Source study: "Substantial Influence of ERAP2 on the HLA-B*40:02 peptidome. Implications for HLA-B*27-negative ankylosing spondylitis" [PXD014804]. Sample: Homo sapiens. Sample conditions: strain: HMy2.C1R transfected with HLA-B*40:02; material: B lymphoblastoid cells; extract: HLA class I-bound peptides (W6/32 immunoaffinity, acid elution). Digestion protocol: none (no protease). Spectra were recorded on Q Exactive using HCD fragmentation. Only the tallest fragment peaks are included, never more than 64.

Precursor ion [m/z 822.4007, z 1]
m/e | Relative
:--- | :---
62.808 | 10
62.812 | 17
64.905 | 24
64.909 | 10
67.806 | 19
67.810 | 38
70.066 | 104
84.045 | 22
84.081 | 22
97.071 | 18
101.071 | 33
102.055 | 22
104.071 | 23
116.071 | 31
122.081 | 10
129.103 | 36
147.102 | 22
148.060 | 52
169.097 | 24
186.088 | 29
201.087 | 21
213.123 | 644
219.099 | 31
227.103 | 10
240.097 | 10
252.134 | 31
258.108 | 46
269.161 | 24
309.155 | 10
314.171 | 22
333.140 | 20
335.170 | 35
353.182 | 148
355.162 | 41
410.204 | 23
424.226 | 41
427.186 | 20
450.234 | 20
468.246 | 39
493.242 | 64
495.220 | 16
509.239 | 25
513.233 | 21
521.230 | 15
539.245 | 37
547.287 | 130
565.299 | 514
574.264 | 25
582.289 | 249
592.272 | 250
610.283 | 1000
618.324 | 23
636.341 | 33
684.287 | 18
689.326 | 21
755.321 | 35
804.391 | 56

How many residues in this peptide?
Peptide length = 9 residues.

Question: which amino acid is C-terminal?
Proline, P.

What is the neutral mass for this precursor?
Taking the proton mass 1.00728 off the m/z and then multiplying by 1 gives 821.393 Da.

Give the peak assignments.
116.071 y_1 +P
213.123 y_2 +P
314.171 y_3 +T
468.246 y_5 +PG
565.299 y_6 +P
636.341 y_7 +A
258.108 b_3 +GEA
355.162 b_4 +P
509.239 b_6 +PG
610.283 b_7 +T
353.182 y_4-H2O
450.234 y_5-H2O
547.287 y_6-H2O
618.324 y_7-H2O
592.272 b_7-H2O
689.326 b_8-H2O
582.289 a_7
804.391 precursor-H2O
169.097 int AP
201.087 int EA
252.134 int PPG
70.066 immonium P
84.045 immonium E-H2O
102.055 immonium E

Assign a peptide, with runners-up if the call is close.
GEAPPGTPP (90%); DAAPPSAPP (10%)
The evidence is split between these peptides.

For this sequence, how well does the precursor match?
Theory gives m/z 822.3992; the error is then +1.8 ppm.